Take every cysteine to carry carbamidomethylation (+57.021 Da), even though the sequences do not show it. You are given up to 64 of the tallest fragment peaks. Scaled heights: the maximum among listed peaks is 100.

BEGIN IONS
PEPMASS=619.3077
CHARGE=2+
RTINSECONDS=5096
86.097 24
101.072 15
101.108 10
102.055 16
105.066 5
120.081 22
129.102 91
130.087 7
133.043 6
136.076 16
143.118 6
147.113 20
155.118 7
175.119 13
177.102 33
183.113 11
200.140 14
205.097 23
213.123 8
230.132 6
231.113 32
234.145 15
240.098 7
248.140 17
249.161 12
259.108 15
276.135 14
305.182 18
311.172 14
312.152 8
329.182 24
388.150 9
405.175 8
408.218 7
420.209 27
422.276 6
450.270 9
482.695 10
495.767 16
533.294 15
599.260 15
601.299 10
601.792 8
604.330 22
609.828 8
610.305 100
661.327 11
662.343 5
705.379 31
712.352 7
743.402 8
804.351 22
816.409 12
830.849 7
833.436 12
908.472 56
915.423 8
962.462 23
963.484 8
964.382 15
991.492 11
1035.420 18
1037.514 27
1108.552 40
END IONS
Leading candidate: QFEQTAIDASK (0.99)
Backbone bonds with an ion: 9 of 10
Observed mass: 1236.601 Da
Fragment assignments: 86.097 = imm. L/I | 101.072 = a1 | 101.108 = imm. K | 102.055 = imm. E | 120.081 = imm. F | 129.102 = y1-H2O | 130.087 = y1-NH3 | 147.113 = y1 | 234.145 = y2 | 248.140 = a2 | 259.108 = b2-NH3 | 276.135 = b2 | 305.182 = y3 | 388.150 = b3-NH3 | 405.175 = b3 | 408.218 = y8-H2O++ | 420.209 = y4 | 533.294 = y5 | 604.330 = y6 | 610.305 = precursor-H2O++ | 705.379 = y7 | 816.409 = y8-NH3 | 833.436 = y8 | 915.423 = b8-H2O

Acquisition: Experimental condition: organism: Synechococcus; treatment: cyanophage infection. The digest was prepared with trypsin. Fragmentation by HCD; spectra measured on Q Exactive.